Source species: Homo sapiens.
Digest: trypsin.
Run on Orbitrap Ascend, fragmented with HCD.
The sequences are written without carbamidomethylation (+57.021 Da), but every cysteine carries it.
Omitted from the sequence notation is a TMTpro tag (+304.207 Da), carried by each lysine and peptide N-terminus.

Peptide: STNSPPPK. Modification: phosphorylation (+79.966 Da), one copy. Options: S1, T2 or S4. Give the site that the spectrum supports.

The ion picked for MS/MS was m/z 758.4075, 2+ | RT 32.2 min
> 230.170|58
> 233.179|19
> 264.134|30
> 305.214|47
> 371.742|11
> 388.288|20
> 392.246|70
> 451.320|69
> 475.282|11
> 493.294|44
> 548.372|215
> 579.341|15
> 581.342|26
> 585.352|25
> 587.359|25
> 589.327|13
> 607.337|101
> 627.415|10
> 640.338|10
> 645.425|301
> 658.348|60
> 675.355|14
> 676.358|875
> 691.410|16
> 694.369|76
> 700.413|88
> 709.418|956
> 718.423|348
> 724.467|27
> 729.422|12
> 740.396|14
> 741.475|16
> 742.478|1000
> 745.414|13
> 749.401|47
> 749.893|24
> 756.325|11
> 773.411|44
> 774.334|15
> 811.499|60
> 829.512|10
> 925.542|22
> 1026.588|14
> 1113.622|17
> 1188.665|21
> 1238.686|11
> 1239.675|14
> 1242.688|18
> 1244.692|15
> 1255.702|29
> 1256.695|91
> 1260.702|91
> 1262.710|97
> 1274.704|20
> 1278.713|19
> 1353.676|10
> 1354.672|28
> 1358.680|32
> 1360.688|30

For b2 at 493.294 and b3 at 607.337, S4 gives a match and placement on T2 gives none. b1 at 392.246, b2 at 493.294 and b3 at 607.337 can be matched with the modification on S4, but not with it on S1. Site assignment: S4 (STNS(ph)PPPK).

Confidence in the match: confident
Assignments:
  305.214 tag ion
  371.742 y4++
  392.246 b1
  451.320 y1
  475.282 b2-H2O
  493.294 b2
  548.372 y2
  579.341 a3
  589.327 b3-H2O
  607.337 b3
  627.415 y3-H2O
  645.425 y3
  676.358 b4-H3PO4
  709.418 parent-H3PO4++
  724.467 y4-H2O
  742.478 y4
  749.401 parent-H2O++
  749.893 parent-NH3++
  756.325 b4-H2O
  773.411 b5-H3PO4
  774.334 b4
  811.499 y5-H3PO4
  925.542 y6-H3PO4
  1026.588 y7-H3PO4